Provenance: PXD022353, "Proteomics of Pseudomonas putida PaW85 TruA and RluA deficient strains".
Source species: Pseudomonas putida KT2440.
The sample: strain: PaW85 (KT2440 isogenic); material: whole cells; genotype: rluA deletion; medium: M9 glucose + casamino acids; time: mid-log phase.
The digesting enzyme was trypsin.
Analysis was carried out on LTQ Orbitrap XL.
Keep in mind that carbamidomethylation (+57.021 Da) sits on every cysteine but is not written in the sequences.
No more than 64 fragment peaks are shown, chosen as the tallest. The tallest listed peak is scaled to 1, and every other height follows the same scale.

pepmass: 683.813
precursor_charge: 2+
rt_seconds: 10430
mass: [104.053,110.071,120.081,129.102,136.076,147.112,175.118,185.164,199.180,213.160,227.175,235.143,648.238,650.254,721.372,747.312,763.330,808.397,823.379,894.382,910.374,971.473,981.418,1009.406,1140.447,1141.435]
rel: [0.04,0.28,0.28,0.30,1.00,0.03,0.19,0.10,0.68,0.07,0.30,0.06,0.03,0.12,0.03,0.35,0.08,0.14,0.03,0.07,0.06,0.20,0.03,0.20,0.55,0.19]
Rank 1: LIMDMLDEACR
Estimated confidence: secure
Mods: only the fixed ones | Calculated monoisotopic mass: 1365.6091 Da | Matched intensity: 40% | Source protein: DNA helicase-related protein (PP_3691, Q88GN0) | Order taken from the database: M5-L6, D7-C10
Fragment annotation: 104.05 (imm(M)); 175.12 (y1); 199.18 (a2); 227.18 (b2); 650.25 (y5); 894.38 (y7); 1009.41 (y8); 1140.45 (y9)